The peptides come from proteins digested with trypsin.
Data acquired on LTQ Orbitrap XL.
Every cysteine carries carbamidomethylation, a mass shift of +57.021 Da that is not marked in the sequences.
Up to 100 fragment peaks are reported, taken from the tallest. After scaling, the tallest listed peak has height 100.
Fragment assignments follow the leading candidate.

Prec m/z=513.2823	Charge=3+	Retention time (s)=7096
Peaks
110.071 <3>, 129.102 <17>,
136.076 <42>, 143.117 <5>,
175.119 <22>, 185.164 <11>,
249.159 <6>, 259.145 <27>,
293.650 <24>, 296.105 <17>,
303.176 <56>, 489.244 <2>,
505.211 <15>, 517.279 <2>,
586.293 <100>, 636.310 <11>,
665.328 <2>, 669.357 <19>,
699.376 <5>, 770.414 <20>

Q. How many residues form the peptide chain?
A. A total of 15 residues.

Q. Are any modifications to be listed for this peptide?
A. No, there is none to report.

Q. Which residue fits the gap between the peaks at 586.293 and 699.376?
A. The gap comes to 113.083. The residue that fits is leucine or isoleucine (L/I), residue mass 113.084.

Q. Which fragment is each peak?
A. 175.119 (y1); 303.176 (y2); 489.244 (y4); 586.293 (y5); 293.650 (y5^2+); 699.376 (y6); 770.414 (y7); 669.357 (b7); 185.164 (a2)

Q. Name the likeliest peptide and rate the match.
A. VLDAAQAVAIPADQR (prob. 99%)